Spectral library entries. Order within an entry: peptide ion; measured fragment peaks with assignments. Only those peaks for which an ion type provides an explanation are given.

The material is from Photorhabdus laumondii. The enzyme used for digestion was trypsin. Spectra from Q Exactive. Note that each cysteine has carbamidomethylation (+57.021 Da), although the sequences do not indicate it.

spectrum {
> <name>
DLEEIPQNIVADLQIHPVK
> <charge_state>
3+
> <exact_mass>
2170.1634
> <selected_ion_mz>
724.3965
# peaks
	198.124/5 int PQ-CO
	201.124/100 a2
	226.119/29 int PQ
	228.135/3 int NI
	229.119/47 b2
	231.097/3 int EE-CO
	241.082/9 int EE-H2O
	259.093/32 int EE
	340.162/32 int PQN
	343.235/28 y3
	354.167/3 int LEE-H2O
	358.161/28 b3
	372.177/6 int LEE
	453.246/27 int IPQN
	459.207/4 a4
	462.284/5 y4-H2O
	469.194/5 b4-H2O
	480.299/12 y4
	487.204/34 b4
	552.316/9 int PQNIV
	572.296/3 a5
	593.378/4 y5
	600.288/4 b5
	623.352/4 int PQNIVA
	729.410/3 y13-NH3^2
	777.939/6 y14-NH3^2
	786.450/61 y14^2
	834.523/9 y7
	842.993/10 y15^2
	949.547/13 y8
	1020.587/37 y9
	1119.655/44 y10
	1232.742/8 y11
	1346.784/16 y12
	1571.892/5 y14
}
Certainty: near certain, 99%

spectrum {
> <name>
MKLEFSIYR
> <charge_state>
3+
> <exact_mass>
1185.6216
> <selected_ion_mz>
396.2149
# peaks
	84.045/5 immonium E-H2O
	84.081/30 immonium K-NH3
	86.097/89 immonium L/I
	102.055/13 immonium E
	104.053/37 immonium M
	112.087/2 immonium R-NH3
	120.081/80 immonium F
	136.076/12 immonium Y
	158.093/5 y1-NH3
	173.129/18 int SI-CO
	175.119/32 y1
	201.124/4 int SI
	215.139/5 int LE-CO
	226.137/3 y3^2
	242.187/2 int KL
	243.135/7 int LE
	260.143/6 b2
	321.156/16 y2-NH3
	338.183/100 y2
	353.220/2 int KLE-H2O
	371.230/4 int KLE
	373.228/4 b3
	390.199/3 int LEF
	451.267/50 y3
	484.257/2 b4-H2O
	502.271/6 b4
	518.293/2 int KLEF
	519.296/3 y8-H2O^2
	520.292/7 y4-H2O
	528.298/10 y8^2
	538.299/52 y4
	649.339/2 b5
	667.354/3 y5-H2O
	685.366/11 y5
	718.361/3 b6-H2O
	736.365/4 b6
	796.398/5 y6-H2O
	814.410/8 y6
	927.488/5 y7
}
Certainty: near certain, 99%

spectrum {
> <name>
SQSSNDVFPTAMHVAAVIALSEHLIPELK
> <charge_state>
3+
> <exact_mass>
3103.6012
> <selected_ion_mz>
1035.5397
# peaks
	216.098/49 b2
	227.103/5 int PE
	260.197/19 y2
	285.119/5 b3-H2O
	303.130/14 b3
	340.187/6 int IPE
	372.151/7 b4-H2O
	404.141/17 int SSND
	486.293/100 y4
	538.246/8 int PTAMH
	599.378/12 y5
	601.219/9 b6-H2O
	602.207/14 b6-NH3
	619.230/13 b6
	637.317/13 int PTAMHV
	700.290/9 b7-H2O
	701.276/10 b7-NH3
	712.460/7 y6
	718.300/9 b7
	848.346/6 b8-NH3
	849.518/8 y7
	920.546/6 y17^2
	978.560/12 y8
	1065.593/17 y9
	1120.630/58 y21^2
	1178.683/11 y10
	1194.166/40 y22^2
	1243.708/9 y23^2
	1249.719/20 y11
	1301.217/7 y24^2
	1358.244/6 y25^2
	1362.804/18 y12
	1401.752/6 y26^2
	1445.261/15 y27^2
	1461.872/9 y13
	1532.890/12 y14
	1603.946/22 y15
	1703.011/9 y16
	1840.071/5 y17
}
Certainty: near certain, 99%

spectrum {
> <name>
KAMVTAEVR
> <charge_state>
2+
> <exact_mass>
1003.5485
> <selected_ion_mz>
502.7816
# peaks
	72.082/9 immonium V
	74.061/2 immonium T
	84.045/3 immonium E-H2O
	84.082/100 immonium K-NH3
	101.108/14 a1
	102.055/3 immonium E
	104.053/3 immonium M
	158.092/1 y1-NH3
	172.145/1 a2
	175.090/1 int AM-CO
	175.119/11 y1
	182.129/5 b2-H2O
	183.113/9 b2-NH3
	200.140/11 b2
	203.085/2 int AM
	203.121/3 int MV-CO
	231.117/2 int MV
	257.159/2 y2-NH3
	274.187/24 y2
	313.169/5 b3-H2O
	314.152/4 b3-NH3
	331.180/6 b3
	401.202/1 int VTAE
	402.254/4 a4
	403.231/1 y3
	412.239/1 b4-H2O
	413.222/1 b4-NH3
	430.249/6 b4
	474.267/7 y4
	493.777/3 p-H2O^2
	494.270/13 p-NH3^2
	531.298/1 b5
	575.315/31 y5
	674.384/26 y6
	731.379/3 b7
	805.424/47 y7
	876.461/50 y8
}
Certainty: near certain, 99%

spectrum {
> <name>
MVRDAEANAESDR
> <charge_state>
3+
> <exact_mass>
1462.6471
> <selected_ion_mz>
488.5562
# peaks
	102.055/21 immonium E
	104.053/24 immonium M
	158.091/13 y1-NH3
	173.092/7 int AE-CO
	175.119/47 y1
	183.077/4 int AE-H2O
	186.088/16 int AN
	201.087/10 int AE
	203.121/19 a2
	231.116/5 b2
	244.608/4 y4-H2O^2
	272.136/7 y2-H2O
	273.120/4 y2-NH3
	287.144/5 b5^2
	290.145/8 y2
	351.665/8 b6^2
	360.153/6 y3-NH3
	371.204/5 int VRD
	377.178/100 y3
	444.207/6 b8^2
	472.218/5 int RDAE
	479.724/5 b9^2
	502.245/27 b4
	506.221/80 y4
	573.282/28 b5
	577.258/65 y5
	608.766/5 y11-NH3^2
	617.279/4 y11^2
	658.299/9 y12-NH3^2
	674.278/17 y6-NH3
	675.270/6 y6-NH3 13C
	691.301/32 y6
	702.326/62 b6
	745.305/14 y7-NH3
	755.350/4 b7-H2O
	762.339/9 y7
	773.361/42 b7
	870.381/5 b8-NH3
	874.357/4 y8-NH3
	887.404/20 b8
}
Certainty: near certain, 99%

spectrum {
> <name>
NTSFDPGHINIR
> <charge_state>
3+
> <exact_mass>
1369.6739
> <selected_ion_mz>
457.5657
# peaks
	110.072/16 immonium H
	120.081/21 immonium F
	155.082/3 int PG
	161.092/3 int TS-CO
	171.077/15 int TS-H2O
	175.119/12 y1
	188.103/18 a2
	189.087/3 int TS
	198.088/3 b2-H2O
	199.072/5 b2-NH3
	207.113/16 int SF-CO
	216.098/14 b2
	228.135/3 int IN
	235.108/8 int SF
	263.103/4 int FD
	292.140/6 int PGH
	326.699/27 y5^2
	350.136/5 int SFD
	355.209/11 y6^2
	402.247/15 y3
	403.736/100 y7^2
	461.249/12 y8^2
	515.331/19 y4
	534.784/6 y9^2
	547.213/2 b5-H2O
	578.300/7 y10^2
	652.392/8 y5
	709.411/11 y6
	806.464/27 y7
	921.491/4 y8
}
Certainty: near certain, 99%